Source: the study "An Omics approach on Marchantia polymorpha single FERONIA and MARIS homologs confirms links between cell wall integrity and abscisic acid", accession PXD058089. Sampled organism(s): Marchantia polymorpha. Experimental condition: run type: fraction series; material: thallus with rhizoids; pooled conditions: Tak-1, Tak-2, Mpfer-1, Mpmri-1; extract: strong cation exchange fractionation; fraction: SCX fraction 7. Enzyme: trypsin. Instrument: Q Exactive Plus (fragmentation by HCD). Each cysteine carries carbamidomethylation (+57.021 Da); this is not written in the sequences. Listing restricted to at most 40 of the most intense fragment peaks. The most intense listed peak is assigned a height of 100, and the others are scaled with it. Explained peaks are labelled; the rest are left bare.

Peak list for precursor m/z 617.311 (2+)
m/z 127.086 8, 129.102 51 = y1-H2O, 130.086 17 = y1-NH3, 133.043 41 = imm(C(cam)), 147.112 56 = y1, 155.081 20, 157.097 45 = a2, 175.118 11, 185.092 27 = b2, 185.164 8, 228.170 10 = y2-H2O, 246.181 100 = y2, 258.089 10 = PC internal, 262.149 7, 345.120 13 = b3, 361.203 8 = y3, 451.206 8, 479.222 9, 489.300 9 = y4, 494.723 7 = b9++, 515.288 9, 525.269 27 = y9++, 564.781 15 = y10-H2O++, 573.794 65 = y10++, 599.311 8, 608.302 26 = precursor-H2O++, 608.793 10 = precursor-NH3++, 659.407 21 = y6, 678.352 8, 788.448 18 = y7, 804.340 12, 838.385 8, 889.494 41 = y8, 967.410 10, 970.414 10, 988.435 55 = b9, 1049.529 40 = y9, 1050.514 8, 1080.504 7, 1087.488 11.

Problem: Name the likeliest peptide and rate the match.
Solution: SPCTEGLKDVK (99%)

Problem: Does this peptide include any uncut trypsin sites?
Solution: Total missed: 1 (after K8).

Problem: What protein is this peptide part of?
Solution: Eukaryotic translation initiation factor 4 gamma 2 (AXG93_2145s1300, A0A176VZX5), residues 1161 to 1171; it is shared, with other genes numbering 1.